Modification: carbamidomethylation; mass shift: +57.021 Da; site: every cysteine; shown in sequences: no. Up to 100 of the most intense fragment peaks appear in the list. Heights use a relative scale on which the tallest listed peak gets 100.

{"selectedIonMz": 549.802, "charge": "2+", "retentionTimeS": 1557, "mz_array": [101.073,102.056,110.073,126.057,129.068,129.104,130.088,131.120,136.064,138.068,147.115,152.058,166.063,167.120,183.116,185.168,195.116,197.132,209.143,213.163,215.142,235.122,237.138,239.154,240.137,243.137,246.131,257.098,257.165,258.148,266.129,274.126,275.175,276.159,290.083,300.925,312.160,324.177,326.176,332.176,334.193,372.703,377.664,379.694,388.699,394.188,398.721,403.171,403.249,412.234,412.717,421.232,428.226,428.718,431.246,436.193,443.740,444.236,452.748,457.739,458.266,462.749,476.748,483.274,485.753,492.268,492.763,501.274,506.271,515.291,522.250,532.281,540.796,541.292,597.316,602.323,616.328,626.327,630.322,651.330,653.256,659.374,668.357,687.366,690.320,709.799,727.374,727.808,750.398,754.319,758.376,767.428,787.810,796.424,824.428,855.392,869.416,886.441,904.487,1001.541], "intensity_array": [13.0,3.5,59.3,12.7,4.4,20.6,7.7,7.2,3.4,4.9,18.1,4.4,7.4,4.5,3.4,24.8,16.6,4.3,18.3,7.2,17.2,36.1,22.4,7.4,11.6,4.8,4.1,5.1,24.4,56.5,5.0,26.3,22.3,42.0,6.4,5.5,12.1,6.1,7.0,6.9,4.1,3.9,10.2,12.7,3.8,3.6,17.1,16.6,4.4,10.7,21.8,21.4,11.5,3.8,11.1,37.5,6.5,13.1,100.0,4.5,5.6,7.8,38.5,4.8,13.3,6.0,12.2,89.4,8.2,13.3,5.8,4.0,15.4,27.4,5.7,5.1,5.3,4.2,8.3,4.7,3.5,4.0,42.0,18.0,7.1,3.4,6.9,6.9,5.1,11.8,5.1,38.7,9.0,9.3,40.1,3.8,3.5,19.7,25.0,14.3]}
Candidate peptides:
  VINEQPEAAK (0.85)
  none of these (0.15)
Mods: none; Monoisotopic mass: 1097.5717 Da; Bonds covered: 3 of 9; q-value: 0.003; Precursor neutral mass: 1097.589 Da; Order taken from the database: V1-I2, N3-Q5, P6-A9
Peak assignments: 101.073 [Q immonium] | 102.056 [E immonium] | 129.104 [y1-H2O] | 130.088 [y1-NH3] | 147.115 [y1] | 185.168 [a2] | 213.163 [b2] | 258.148 [y5++] | 515.291 [y5] | 540.796 [parent-H2O++] | 541.292 [parent-NH3++] | 626.327 [y6-NH3] | 869.416 [y8-NH3] | 886.441 [y8]

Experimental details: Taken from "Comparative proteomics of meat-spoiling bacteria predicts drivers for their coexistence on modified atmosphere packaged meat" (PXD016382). Sample details: material: bacterial cells; medium: meat simulation medium; time: exponential growth phase. Enzymatic digestion was performed using trypsin. Instrument: Q Exactive HF-X, HCD.